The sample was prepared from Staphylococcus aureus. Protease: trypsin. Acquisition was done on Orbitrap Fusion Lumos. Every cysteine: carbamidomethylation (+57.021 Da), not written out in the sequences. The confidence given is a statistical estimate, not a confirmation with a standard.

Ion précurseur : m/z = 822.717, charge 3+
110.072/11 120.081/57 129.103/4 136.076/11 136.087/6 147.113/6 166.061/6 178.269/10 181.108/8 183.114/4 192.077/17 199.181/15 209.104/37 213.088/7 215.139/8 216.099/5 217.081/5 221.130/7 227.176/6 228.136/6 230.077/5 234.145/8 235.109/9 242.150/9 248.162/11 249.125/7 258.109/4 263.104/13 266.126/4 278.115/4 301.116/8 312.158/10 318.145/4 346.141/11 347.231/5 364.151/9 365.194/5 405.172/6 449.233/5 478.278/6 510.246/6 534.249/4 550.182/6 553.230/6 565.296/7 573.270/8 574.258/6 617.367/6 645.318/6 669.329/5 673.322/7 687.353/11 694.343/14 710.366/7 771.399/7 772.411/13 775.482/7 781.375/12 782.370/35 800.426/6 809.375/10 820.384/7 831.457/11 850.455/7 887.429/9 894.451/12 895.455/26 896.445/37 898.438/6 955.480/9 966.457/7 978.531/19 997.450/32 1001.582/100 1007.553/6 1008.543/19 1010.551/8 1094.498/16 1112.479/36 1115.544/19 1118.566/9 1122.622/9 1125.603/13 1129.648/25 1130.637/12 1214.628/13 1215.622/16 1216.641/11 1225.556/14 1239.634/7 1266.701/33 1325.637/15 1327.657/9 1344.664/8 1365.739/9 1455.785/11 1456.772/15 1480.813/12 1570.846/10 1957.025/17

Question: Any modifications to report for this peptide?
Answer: Yes: dioxidation on W17.

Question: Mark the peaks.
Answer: 147.113: y1, 234.145: y2, 347.231: y3, 565.296: y4, 694.343: y5, 809.375: y6, 997.450: y8, 1112.479: y9, 1225.556: y10, 227.176: b2, 966.457: b8, 129.103: y1-H2O, 673.322: b6-NH3, 820.384: b7-NH3, 199.181: a2, 301.116: internal DNA, 550.182: internal SDEW[+31.9898], 120.081: immonium F, 136.076: immonium Y

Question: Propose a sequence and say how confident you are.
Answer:
1. IIDNAYFEQFLDTSDEW[+31.9898]ISK: 90%

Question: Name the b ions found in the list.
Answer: b2 and b8.

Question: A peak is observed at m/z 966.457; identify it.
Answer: The annotation at m/z 966.457 is b8, which stands for the first 8 residues (IIDNAYFE), charge 1+.

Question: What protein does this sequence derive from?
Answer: Beta-ketoacyl-[acyl-carrier-protein] synthase III (fabH, P68795), residues 16 to 35.

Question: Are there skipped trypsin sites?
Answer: No.